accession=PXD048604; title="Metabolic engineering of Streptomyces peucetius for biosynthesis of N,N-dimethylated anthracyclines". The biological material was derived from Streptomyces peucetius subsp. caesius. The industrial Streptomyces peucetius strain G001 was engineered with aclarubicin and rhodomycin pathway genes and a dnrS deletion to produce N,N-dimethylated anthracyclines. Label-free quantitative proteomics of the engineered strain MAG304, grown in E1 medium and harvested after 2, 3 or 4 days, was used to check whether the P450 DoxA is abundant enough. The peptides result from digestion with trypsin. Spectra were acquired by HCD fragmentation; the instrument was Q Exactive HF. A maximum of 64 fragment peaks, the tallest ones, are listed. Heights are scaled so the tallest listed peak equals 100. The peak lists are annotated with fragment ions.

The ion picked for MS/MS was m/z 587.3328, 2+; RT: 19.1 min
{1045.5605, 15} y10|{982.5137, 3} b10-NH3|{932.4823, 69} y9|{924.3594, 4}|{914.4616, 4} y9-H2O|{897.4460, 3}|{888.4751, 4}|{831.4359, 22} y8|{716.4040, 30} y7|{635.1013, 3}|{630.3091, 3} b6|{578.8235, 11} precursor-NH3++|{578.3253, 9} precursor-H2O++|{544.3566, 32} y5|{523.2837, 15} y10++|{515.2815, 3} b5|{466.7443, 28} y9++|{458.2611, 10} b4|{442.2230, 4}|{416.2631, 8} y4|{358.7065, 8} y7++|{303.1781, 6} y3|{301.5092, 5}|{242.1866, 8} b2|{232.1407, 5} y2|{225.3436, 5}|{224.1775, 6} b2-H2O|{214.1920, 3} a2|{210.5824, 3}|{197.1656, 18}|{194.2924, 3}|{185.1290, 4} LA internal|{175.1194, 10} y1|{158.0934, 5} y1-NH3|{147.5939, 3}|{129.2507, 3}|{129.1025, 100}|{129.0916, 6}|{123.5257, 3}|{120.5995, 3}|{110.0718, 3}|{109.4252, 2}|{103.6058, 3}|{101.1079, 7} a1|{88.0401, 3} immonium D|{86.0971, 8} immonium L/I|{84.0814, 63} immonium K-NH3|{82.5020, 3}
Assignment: KITDGDKLAGR - very strong
Theoretical neutral mass: 1172.6513 Da | Cleavages seen: 10 of 10 | Protein match: DNA-directed RNA polymerase subunit beta (rpoB, A0ABY6IC83) | Species: Streptomyces peucetius | Neutral mass: 1172.651 Da | Residues the ladder does not order: none